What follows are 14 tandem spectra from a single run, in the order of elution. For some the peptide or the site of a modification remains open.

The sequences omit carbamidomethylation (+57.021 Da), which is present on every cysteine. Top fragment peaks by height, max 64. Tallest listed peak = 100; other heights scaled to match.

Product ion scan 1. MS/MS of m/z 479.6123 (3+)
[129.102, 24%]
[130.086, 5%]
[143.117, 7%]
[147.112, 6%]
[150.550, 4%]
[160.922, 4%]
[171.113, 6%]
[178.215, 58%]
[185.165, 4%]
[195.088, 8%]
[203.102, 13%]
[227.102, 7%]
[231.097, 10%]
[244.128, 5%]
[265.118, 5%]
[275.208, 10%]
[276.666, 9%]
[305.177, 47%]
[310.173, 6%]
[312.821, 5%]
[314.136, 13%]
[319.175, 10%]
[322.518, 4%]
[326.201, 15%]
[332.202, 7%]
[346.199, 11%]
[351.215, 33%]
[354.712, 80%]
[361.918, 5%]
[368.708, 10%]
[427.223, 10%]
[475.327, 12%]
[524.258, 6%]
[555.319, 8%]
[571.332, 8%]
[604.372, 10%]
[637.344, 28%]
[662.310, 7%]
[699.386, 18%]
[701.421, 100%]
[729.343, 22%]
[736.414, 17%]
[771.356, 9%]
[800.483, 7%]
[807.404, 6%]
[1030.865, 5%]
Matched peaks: 129.10 is y1-H2O; 130.09 is y1-NH3; 147.11 is y1; 195.09 is b2; 275.21 is y2; 310.17 is b5-H2O^2; 314.14 is internal PES; 319.18 is b5^2; 351.22 is y6^2; 368.71 is b6^2; 475.33 is y4; 524.26 is b4; 555.32 is internal PESLK; 604.37 is y5; 637.34 is b5; 701.42 is y6; 736.41 is b6; 800.48 is y7
Plausible peptides:
* HGSK(gg)LVPESLKK: 99%
Matched intensity: 44% | Cleavages seen: 8 of 11 | Species: Homo sapiens

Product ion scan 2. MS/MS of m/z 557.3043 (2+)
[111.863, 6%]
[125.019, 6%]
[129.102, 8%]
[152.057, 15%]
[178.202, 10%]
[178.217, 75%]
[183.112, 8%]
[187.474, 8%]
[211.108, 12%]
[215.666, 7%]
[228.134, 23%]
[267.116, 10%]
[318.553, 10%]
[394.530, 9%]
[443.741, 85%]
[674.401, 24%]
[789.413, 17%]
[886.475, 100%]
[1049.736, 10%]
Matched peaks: 211.11 is b2-NH3; 228.13 is b2; 443.74 is y7^2; 674.40 is y5; 886.48 is y7
Plausible peptides:
* LNPDGK(gg)SIR: 90%
Matched intensity: 55% | Cleavages seen: 2 of 8 | Species: Homo sapiens

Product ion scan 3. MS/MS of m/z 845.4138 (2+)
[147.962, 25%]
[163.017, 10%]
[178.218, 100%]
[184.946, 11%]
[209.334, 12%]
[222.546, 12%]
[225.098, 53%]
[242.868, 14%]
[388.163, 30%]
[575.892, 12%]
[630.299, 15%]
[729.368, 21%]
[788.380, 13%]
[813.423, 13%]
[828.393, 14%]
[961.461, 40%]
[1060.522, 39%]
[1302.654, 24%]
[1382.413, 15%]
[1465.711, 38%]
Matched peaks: 225.10 is b2; 388.16 is b3; 630.30 is b4; 729.37 is b5; 961.46 is y9; 1060.52 is y10; 1302.65 is y11; 1465.71 is y12
Plausible peptides:
* SHYK(gg)VGENADSQIK: 90%
Matched intensity: 51% | Cleavages seen: 4 of 13 | Species: Homo sapiens

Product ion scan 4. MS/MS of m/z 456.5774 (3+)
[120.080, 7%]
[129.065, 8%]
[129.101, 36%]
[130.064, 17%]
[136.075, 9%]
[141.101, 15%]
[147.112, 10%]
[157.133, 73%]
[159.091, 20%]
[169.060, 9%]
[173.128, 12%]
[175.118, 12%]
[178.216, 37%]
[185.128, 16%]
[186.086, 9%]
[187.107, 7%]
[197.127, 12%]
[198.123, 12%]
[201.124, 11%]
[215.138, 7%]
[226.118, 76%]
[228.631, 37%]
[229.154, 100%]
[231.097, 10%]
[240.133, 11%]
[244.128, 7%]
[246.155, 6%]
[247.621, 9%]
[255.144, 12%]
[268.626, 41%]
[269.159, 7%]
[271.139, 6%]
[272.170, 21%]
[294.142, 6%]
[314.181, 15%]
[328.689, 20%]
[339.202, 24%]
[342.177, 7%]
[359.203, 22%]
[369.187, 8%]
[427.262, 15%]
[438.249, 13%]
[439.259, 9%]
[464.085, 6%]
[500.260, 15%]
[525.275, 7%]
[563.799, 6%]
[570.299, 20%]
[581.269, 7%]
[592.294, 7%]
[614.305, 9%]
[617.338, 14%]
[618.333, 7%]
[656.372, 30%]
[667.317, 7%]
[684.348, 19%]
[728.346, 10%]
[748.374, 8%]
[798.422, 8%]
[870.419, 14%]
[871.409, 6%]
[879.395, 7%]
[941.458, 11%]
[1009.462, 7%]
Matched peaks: 157.13 is a2; 159.09 is imm W; 175.12 is y1; 185.13 is b2; 228.63 is y4^2; 255.14 is y2-NH3; 272.17 is y2; 342.18 is y3-NH3; 359.20 is y3; 427.26 is b3; 438.25 is y4-H2O; 500.26 is internal K(gg)AW; 570.30 is y5; 592.29 is y9^2; 614.31 is internal K(gg)AWN; 667.32 is y6-NH3; 798.42 is b6; 870.42 is y7; 941.46 is y8
Plausible peptides:
* AIK(gg)AWNNPSPR: 99%
Matched intensity: 32% | Cleavages seen: 8 of 10 | Species: Homo sapiens

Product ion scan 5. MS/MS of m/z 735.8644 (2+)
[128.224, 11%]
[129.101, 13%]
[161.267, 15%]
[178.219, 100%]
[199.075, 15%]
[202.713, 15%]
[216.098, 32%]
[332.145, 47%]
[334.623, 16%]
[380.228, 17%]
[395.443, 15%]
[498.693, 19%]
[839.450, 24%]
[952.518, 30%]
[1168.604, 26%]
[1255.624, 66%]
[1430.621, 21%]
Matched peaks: 129.10 is y1-H2O; 199.08 is b2-NH3; 216.10 is b2; 839.45 is y5; 952.52 is y6; 1168.60 is y8; 1255.62 is y9
Plausible peptides:
* SQSSELTK(gg)WYK: 80%
* SQSSELTKWYK(gg): 5%
Species: Homo sapiens

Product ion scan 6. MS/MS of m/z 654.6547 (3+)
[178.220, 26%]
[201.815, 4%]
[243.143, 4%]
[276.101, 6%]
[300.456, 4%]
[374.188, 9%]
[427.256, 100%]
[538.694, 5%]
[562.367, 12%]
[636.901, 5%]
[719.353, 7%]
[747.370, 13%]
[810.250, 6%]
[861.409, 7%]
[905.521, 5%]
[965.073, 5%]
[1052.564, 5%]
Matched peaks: 243.14 is y2-H2O; 276.10 is b2; 374.19 is y6^2; 747.37 is y6; 861.41 is y7
Plausible peptides:
* M(ox)QLK(gg)PMEINPEM(ox)LNK: 50%
* MQLK(gg)PM(ox)EINPEM(ox)LNK: 10%
* something unlisted: 40%

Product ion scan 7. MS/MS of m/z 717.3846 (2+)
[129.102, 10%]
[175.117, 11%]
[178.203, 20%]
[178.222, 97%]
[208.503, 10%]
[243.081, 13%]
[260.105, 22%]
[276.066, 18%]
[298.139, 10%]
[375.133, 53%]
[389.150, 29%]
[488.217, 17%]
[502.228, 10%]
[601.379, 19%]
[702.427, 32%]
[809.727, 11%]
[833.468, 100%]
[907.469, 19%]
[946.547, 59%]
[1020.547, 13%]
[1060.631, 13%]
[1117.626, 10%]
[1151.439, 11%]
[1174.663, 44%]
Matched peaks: 175.12 is y1; 260.11 is b2; 276.07 is internal CD; 375.13 is b3; 389.15 is internal CDL; 488.22 is b4; 601.38 is y4; 702.43 is y5; 833.47 is y6; 946.55 is y7; 1174.66 is y9
Plausible peptides:
* VCDLIMTAIK(gg)R: 99%
Matched intensity: 62% | Cleavages seen: 7 of 10 | Species: Homo sapiens

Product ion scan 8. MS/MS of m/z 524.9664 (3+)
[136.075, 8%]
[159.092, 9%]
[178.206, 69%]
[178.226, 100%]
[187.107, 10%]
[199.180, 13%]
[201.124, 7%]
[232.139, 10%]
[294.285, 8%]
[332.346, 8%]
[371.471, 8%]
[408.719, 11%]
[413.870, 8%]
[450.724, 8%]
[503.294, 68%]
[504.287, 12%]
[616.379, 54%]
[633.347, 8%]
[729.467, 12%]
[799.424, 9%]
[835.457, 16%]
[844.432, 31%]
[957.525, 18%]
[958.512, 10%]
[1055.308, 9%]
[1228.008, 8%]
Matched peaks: 159.09 is imm W; 232.14 is y2; 503.29 is y5; 616.38 is y6; 729.47 is y7; 844.43 is b7; 957.53 is b8
Plausible peptides:
* SAK(gg)SWGLILGTLGR: 90%
Matched intensity: 38% | Cleavages seen: 4 of 13 | Species: Homo sapiens

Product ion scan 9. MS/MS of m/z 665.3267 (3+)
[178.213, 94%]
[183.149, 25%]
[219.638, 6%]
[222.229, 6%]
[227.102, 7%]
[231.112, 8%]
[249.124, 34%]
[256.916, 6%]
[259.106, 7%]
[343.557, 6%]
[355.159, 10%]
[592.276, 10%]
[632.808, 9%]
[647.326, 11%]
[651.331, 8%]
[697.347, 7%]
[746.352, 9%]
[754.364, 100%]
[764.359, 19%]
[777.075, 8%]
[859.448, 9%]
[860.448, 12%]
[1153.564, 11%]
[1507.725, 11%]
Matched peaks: 227.10 is internal PE; 249.12 is a2; 259.11 is b2-H2O; 355.16 is internal PEQ; 592.28 is y5; 632.81 is y10-NH3^2; 746.35 is y7-H2O; 754.36 is y12^2; 764.36 is y7; 1153.56 is y9; 1507.73 is y12
Plausible peptides:
* EFPIPEQFK(gg)TAWDGSK: 90%
Matched intensity: 52% | Cleavages seen: 4 of 15 | Species: Homo sapiens

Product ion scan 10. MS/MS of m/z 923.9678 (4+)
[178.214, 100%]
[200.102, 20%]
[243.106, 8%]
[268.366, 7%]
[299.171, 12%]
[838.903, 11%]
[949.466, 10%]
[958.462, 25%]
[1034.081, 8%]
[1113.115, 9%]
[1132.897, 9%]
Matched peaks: 200.10 is b2; 299.17 is b3; 838.90 is y14^2; 949.47 is y9; 958.46 is y17^2
Plausible peptides:
* AQVPGSSPGLLSLSLNQQPAAPECK(gg)VLTAAGNSCR: 60%
* something unlisted: 40%

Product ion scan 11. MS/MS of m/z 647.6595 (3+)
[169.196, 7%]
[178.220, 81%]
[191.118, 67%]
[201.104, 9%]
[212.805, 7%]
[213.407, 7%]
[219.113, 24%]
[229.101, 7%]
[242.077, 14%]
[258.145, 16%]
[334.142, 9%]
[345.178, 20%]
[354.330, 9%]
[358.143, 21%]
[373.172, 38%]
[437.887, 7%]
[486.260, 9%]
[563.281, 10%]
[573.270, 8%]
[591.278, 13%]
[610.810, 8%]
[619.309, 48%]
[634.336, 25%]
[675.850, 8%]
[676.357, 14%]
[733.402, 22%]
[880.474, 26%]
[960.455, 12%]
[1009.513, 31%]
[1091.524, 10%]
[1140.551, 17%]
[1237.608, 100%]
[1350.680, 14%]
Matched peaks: 191.12 is a2; 201.10 is b2-H2O; 219.11 is b2; 229.10 is internal PM; 258.15 is internal SGI; 334.14 is b3; 358.14 is internal PME; 373.17 is internal DSGI; 563.28 is a6; 573.27 is b6-H2O; 591.28 is b6; 619.31 is y9^2; 634.34 is y4; 675.85 is y10^2; 733.40 is y5; 880.47 is y6; 1009.51 is y7; 1140.55 is y8; 1237.61 is y9; 1350.68 is y10
Plausible peptides:
* AFDSGIIPMEFVNK(gg)MK: 95%
Matched intensity: 71% | Cleavages seen: 9 of 15 | Species: Homo sapiens

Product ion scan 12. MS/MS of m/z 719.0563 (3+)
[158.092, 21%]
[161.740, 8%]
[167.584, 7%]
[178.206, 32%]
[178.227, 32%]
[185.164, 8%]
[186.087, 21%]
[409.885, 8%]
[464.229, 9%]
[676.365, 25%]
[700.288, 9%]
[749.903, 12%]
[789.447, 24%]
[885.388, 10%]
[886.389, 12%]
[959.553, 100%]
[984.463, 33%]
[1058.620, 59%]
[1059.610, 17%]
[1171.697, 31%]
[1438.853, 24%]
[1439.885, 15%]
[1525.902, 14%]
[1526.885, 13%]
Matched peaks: 158.09 is a2; 186.09 is b2; 676.37 is y5; 789.45 is y6; 885.39 is b9; 959.55 is y8; 984.46 is b10; 1058.62 is y9; 1171.70 is y10; 1438.85 is y13; 1525.90 is y14
Plausible peptides:
* NAGNCLSPAVIVGLLK(gg)EASK: 90%
Matched intensity: 66% | Cleavages seen: 9 of 19 | Species: Homo sapiens

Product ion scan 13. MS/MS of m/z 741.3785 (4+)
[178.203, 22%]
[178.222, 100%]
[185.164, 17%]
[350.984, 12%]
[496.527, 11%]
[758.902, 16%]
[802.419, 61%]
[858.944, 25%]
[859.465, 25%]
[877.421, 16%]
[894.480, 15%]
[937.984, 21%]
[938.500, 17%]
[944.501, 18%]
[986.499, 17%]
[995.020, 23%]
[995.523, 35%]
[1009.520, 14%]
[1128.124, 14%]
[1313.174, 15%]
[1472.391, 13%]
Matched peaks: 185.16 is a2; 758.90 is y12^2; 802.42 is y13^2; 894.48 is y15^2; 937.98 is y16^2; 986.50 is y17-NH3^2; 995.02 is y17^2; 995.52 is y17^2 iso1
Plausible peptides:
* LVNWSCTLNSAISDIEVDK(gg)KELTGR: 45%
* LVNWSCTLNSAISDIEVDKK(gg)ELTGR: 45%
Species: Homo sapiens

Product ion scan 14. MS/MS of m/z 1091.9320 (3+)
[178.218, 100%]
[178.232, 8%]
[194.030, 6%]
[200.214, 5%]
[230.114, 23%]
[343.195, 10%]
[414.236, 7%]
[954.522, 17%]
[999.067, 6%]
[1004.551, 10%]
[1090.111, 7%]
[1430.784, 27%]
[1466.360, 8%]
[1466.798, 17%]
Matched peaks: 230.11 is b2; 343.20 is b3; 414.24 is b4; 1004.55 is y18^2; 1430.78 is y27^2
Plausible peptides:
* TQIAPGSQTVLGIGPGPADLIDKVTGHLK(gg)LY: 30%
* TQIAPGSQTVLGIGPGPADLIDK(gg)VTGHLKLY: 30%
* something unlisted: 40%

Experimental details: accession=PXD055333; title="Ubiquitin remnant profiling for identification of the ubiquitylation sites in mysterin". Organism of origin: Homo sapiens. Sample details: strain: HEK293T; material: cells; genotype: mysterin wild type overexpression; extract: K-ε-GG ubiquitin remnant peptide enrichment. Protein cleavage by trypsin. Instrument = Orbitrap Fusion Lumos; fragmentation = HCD.